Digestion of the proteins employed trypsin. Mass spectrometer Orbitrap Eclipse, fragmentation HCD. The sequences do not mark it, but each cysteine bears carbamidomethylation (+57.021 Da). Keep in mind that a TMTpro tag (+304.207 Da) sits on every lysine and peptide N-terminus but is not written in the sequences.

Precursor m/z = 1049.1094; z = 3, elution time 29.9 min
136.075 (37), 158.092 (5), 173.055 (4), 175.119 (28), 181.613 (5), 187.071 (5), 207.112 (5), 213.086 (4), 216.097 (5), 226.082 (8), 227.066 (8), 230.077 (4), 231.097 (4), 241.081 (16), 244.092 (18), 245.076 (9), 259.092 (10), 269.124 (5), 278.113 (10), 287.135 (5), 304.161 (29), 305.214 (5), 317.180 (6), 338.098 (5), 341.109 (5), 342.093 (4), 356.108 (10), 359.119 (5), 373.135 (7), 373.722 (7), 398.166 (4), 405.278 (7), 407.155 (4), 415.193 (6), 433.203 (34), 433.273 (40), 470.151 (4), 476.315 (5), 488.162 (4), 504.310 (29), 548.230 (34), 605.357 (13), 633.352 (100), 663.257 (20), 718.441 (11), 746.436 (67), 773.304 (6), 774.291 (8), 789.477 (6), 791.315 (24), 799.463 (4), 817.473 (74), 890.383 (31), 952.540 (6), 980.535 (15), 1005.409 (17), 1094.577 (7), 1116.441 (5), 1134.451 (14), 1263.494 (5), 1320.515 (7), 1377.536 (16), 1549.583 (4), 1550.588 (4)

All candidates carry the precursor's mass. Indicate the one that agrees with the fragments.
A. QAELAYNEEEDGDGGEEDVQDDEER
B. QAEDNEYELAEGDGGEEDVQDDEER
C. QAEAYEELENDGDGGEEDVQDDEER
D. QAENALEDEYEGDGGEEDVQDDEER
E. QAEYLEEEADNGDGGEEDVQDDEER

A, QAELAYNEEEDGDGGEEDVQDDEER. The number of matched b and y ions is 20 for A, 16 for B, 16 for C, 16 for D and 16 for E.

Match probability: 99%
Fragment matches:
| m/z | ion |
|---|---|
| 633.35 | b3 |
| 817.47 | b5 |
| 746.44 | b4 |
| 433.27 | b1 |
| 136.08 | imm. Y |
| 548.23 | y4 |
| 433.20 | y3 |
| 890.38 | y7 |
| 304.16 | y2 |
| 504.31 | b2 |
| 175.12 | y1 |
| 791.32 | y6 |
| 663.26 | y5 |
| 244.09 | int. NE |
| 1005.41 | y8 |
| 241.08 | int. EE-H2O |
| 1377.54 | y12 |
| 980.54 | b6 |
| 1134.45 | y9 |
| 605.36 | a3 |
| 718.44 | a4 |
| 259.09 | int. EE |
| 278.11 | int. YN |
| 245.08 | int. ED |
| 774.29 | y6-NH3 |
| 227.07 | int. ED-H2O |
| 226.08 | int. NE-H2O |
| 405.28 | a1 |
| 1094.58 | b7 |
| 373.14 | int. NEE |
| 1320.52 | y11 |
| 415.19 | y3-H2O |
| 773.30 | y6-H2O |
| 952.54 | a6 |
| 789.48 | a5 |
| 158.09 | y1-NH3 |
| 187.07 | int. GE |
| 216.10 | int. NE-CO |
| 305.21 | intact tag |
| 476.32 | a2 |
| 287.14 | y2-NH3 |
| 359.12 | int. QDD |
| 1116.44 | y9-H2O |
| 1263.49 | y10 |
| 173.06 | int. DG |
| 1550.59 | y14 iso1 |
| 488.16 | int. QDDE |
| 407.16 | int. YNE |
| 799.46 | b5-H2O |
| 231.10 | int. EE-CO |
| 1549.58 | y14 |
| 230.08 | int. GDG |